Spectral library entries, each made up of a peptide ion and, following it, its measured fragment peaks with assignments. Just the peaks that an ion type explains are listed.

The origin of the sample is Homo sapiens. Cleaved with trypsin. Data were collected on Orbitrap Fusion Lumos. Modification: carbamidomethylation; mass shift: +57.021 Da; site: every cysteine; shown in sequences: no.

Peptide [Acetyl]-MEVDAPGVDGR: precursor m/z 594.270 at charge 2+
mz:600.310 RelativeIntensity:100 id:y6
mz:786.371 RelativeIntensity:68 id:y8
mz:174.058 RelativeIntensity:60 id:b1
mz:303.100 RelativeIntensity:53 id:b2
mz:671.346 RelativeIntensity:48 id:y7
mz:146.063 RelativeIntensity:38 id:a1
mz:232.140 RelativeIntensity:32 id:y2
mz:169.096 RelativeIntensity:25 id:internal AP
mz:326.134 RelativeIntensity:24 id:internal EVD-H2O
mz:885.440 RelativeIntensity:20 id:y9
mz:300.658 RelativeIntensity:14 id:y6^2
mz:175.119 RelativeIntensity:13 id:y1
mz:344.144 RelativeIntensity:11 id:internal EVD
ID confidence: 0.99

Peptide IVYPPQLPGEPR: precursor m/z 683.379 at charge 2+
mz:495.772 RelativeIntensity:100 id:y9^2
mz:990.535 RelativeIntensity:74 id:y9
mz:893.482 RelativeIntensity:69 id:y8
mz:272.171 RelativeIntensity:44 id:y2
mz:555.288 RelativeIntensity:42 id:y5
mz:136.075 RelativeIntensity:37 id:Y immonium
mz:213.159 RelativeIntensity:34 id:b2
mz:185.165 RelativeIntensity:28 id:a2
mz:447.245 RelativeIntensity:26 id:y8^2
mz:1153.594 RelativeIntensity:23 id:y10
mz:668.366 RelativeIntensity:15 id:y6
mz:233.127 RelativeIntensity:13 id:internal YP-CO
mz:175.118 RelativeIntensity:13 id:y1
mz:242.149 RelativeIntensity:12 id:internal QL
mz:226.119 RelativeIntensity:11 id:internal PQ
mz:577.302 RelativeIntensity:9 id:y10^2
mz:436.255 RelativeIntensity:8 id:internal PPQL
mz:261.122 RelativeIntensity:7 id:internal YP
mz:339.199 RelativeIntensity:7 id:internal PQL
ID confidence: 0.99

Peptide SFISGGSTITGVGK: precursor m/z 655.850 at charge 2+
mz:207.112 RelativeIntensity:100 id:a2
mz:963.509 RelativeIntensity:93 id:y11
mz:235.108 RelativeIntensity:56 id:b2
mz:876.479 RelativeIntensity:44 id:y10
mz:129.102 RelativeIntensity:43 id:y1-H2O
mz:147.112 RelativeIntensity:27 id:y1
mz:120.080 RelativeIntensity:24 id:F immonium
mz:204.134 RelativeIntensity:22 id:y2
mz:461.272 RelativeIntensity:22 id:y5
mz:1076.596 RelativeIntensity:17 id:y12
mz:819.450 RelativeIntensity:15 id:y9
mz:360.225 RelativeIntensity:14 id:y4
mz:130.086 RelativeIntensity:14 id:y1-NH3
ID confidence: 0.99

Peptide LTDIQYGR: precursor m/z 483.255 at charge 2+
mz:751.371 RelativeIntensity:100 id:y6
mz:852.418 RelativeIntensity:60 id:y7
mz:636.346 RelativeIntensity:41 id:y5
mz:523.262 RelativeIntensity:35 id:y4
mz:187.144 RelativeIntensity:31 id:a2
mz:175.118 RelativeIntensity:27 id:y1
mz:395.204 RelativeIntensity:18 id:y3
mz:215.138 RelativeIntensity:17 id:b2
mz:330.166 RelativeIntensity:13 id:b3
mz:136.075 RelativeIntensity:9 id:Y immonium
mz:506.234 RelativeIntensity:9 id:y4-NH3
mz:312.156 RelativeIntensity:9 id:b3-H2O
ID confidence: 0.99

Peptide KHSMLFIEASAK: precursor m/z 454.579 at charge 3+
mz:120.080 RelativeIntensity:100 id:F immonium
mz:505.262 RelativeIntensity:89 id:y5
mz:618.344 RelativeIntensity:48 id:y6
mz:147.112 RelativeIntensity:46 id:y1
mz:129.102 RelativeIntensity:41 id:y1-H2O
mz:744.388 RelativeIntensity:39 id:b6
mz:376.218 RelativeIntensity:36 id:y4
mz:130.086 RelativeIntensity:26 id:y1-NH3
mz:305.182 RelativeIntensity:22 id:y3
mz:765.409 RelativeIntensity:22 id:y7
mz:233.165 RelativeIntensity:19 id:internal LF-CO
mz:597.317 RelativeIntensity:19 id:b5
mz:487.252 RelativeIntensity:18 id:y5-H2O
mz:218.150 RelativeIntensity:17 id:y2
mz:266.161 RelativeIntensity:13 id:b2
mz:261.160 RelativeIntensity:12 id:internal LF
mz:484.234 RelativeIntensity:12 id:b4
mz:201.123 RelativeIntensity:11 id:y2-NH3
ID confidence: 0.99